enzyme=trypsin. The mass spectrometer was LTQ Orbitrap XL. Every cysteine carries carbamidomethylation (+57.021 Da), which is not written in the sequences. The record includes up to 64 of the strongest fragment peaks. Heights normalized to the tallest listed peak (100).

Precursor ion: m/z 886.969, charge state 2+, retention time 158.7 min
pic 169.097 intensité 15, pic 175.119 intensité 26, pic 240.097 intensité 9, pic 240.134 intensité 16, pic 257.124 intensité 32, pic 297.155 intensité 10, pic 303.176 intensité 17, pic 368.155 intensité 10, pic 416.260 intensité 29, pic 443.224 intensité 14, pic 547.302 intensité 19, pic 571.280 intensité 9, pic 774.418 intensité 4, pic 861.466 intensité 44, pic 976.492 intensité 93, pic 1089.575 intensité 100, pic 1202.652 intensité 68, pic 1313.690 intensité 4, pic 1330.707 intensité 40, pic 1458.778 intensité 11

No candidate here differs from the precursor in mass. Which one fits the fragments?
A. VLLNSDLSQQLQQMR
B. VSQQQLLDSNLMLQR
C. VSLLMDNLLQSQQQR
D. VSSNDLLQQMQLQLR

Answer: B
The number of matched b and y ions is 1 for A, 13 for B, 2 for C and 2 for D.

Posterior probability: 0.99
Ion assignments:
- 1089.575: y9
- 976.492: y8
- 1202.652: y10
- 861.466: y7
- 1330.707: y11
- 257.124: internal-QQ
- 416.260: y3
- 175.119: y1
- 547.302: y4
- 303.176: y2
- 169.097: b2-H2O
- 443.224: b4
- 1458.778: y12
- 297.155: b3-H2O
- 571.280: b5
- 774.418: y6
- 1313.690: y11-NH3